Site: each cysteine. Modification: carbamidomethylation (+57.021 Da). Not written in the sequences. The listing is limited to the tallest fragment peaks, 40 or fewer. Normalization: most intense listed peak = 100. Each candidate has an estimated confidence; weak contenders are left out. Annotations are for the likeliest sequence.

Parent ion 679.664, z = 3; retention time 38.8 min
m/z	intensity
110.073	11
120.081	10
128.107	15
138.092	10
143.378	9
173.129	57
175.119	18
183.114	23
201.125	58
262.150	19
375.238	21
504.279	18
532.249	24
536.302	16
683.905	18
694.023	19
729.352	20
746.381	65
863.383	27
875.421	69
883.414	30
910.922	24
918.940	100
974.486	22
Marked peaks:
mz,ion
918.940,y15^2
875.421,y7
746.381,y6
201.125,b2
173.129,a2
883.414,y14^2
532.249,b9^2
183.114,b2-H2O
974.486,y8
375.238,y3
729.352,y6-NH3
262.150,y2
175.119,y1
504.279,y4
110.073,Imm-H
120.081,Imm-F
Top hit: VTAYQ(deam)HSFQVENQELSR
Estimated probability: 0.55
Other contenders: VTAYQHSFQ(deam)VENQELSR [0.40]
Too few site-determining ions to place the modification firmly.
Protein's organism: Homo sapiens
Neutral mass: 2035.970 Da

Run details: The sample derives from Homo sapiens. The spectra were recorded with HCD fragmentation.